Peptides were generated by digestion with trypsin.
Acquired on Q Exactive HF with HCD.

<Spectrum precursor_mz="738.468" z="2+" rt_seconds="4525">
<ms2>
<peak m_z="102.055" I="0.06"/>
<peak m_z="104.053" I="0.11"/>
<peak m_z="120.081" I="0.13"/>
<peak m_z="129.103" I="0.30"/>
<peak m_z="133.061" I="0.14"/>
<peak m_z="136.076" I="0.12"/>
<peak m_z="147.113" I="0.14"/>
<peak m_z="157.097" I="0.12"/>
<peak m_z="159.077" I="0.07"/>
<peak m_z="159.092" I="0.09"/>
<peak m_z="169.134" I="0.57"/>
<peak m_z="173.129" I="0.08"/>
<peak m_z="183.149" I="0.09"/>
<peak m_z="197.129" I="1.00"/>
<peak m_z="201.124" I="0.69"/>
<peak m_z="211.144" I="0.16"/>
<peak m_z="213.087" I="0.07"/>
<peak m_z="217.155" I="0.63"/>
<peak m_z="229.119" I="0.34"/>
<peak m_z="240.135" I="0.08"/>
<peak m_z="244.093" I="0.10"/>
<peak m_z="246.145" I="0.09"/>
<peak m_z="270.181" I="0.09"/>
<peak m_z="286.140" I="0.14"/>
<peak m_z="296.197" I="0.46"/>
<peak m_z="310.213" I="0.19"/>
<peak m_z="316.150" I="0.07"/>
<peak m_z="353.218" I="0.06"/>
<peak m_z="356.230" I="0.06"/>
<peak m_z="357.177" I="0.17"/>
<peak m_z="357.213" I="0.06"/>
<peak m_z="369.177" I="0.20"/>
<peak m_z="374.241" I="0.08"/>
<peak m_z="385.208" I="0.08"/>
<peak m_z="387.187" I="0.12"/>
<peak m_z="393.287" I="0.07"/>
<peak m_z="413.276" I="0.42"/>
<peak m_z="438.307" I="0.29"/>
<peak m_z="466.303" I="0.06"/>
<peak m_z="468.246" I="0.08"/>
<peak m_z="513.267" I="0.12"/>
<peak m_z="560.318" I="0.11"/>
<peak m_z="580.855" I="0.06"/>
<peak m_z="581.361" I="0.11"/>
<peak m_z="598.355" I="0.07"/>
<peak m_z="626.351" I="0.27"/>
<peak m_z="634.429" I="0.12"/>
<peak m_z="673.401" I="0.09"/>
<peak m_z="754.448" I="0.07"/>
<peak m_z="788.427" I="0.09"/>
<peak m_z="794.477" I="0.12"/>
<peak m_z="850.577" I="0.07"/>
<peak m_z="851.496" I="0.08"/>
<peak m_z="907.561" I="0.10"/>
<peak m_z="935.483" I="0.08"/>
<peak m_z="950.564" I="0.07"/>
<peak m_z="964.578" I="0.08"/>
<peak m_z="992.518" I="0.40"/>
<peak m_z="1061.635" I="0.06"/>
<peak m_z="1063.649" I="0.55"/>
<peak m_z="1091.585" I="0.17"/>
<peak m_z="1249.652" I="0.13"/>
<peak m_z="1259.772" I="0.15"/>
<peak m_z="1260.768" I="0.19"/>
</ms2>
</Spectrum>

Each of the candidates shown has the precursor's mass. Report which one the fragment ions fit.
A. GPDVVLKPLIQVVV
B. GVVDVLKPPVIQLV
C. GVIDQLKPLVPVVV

Answer C: GVIDQLKPLVPVVV.

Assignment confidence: very strong
Assigned peaks: 129.10: a2, 157.10: b2, 217.16: y2, 270.18: b3, 296.20: internal VPV, 310.21: internal PLV, 357.18: internal IDQ, 357.21: a4, 385.21: b4, 413.28: y4, 438.31: internal KPLV, 513.27: b5, 580.86: b11++, 598.36: a6, 626.35: b6, 754.45: b7, 850.58: y8, 851.50: b8, 964.58: b9, 1063.65: b10, 1259.77: b12, 1260.77: b12 isotope